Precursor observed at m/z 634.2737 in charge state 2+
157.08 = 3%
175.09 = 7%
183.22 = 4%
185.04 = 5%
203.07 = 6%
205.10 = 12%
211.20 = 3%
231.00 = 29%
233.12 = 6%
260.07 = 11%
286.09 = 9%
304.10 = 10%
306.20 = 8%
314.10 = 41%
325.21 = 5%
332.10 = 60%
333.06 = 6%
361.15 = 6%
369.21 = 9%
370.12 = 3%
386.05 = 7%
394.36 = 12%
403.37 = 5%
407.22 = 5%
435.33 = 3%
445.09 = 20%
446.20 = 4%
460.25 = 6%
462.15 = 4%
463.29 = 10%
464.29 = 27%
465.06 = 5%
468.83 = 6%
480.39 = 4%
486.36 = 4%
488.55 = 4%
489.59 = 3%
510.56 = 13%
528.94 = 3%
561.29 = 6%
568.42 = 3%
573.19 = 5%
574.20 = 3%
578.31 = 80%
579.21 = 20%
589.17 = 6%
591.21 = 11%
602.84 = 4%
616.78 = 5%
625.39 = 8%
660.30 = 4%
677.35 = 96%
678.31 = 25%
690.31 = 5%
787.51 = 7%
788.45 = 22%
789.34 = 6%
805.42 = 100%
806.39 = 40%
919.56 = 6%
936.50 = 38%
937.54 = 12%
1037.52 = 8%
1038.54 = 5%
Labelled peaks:
- 175.09: y1
- 306.20: y2
- 407.22: y3
- 464.29: y4
- 578.31: y5
- 677.35: y6
- 805.42: y7
- 403.37: y7++
- 936.50: y8
- 468.83: y8++
- 1037.52: y9
- 231.00: b2
- 332.10: b3
- 463.29: b4
- 591.21: b5
- 690.31: b6
- 157.08: y1-H2O
- 561.29: y5-NH3
- 660.30: y6-NH3
- 788.45: y7-NH3
- 394.36: y7-H2O++
- 314.10: b3-H2O
- 445.09: b4-H2O
- 573.19: b5-H2O
- 203.07: a2
- 304.10: a3
- 625.39: precursor-H2O++
- 579.21: y5 iso1
- 678.31: y6 iso1
- 789.34: y7-NH3 iso1
- 806.39: y7 iso1
- 937.54: y8 iso1
- 1038.54: y9 iso1
Suggested sequence: DDTMQVNGTMR
Confidence: 0.99
Next best: n/a
Formula: C48H82N16O20S2 | Mass error: -0.3 ppm | Matched intensity: 81% | Source protein: Peptidase S74 domain-containing protein (Ccel_1515, B8I241) | Observed mass: 1266.533 Da | Residues the ladder does not order: none

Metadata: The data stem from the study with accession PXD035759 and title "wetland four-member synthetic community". The proteins were cleaved with trypsin. Spectra were recorded on LTQ Orbitrap Elite using HCD fragmentation. Expect fragment mass errors of up to 0.5 m/z.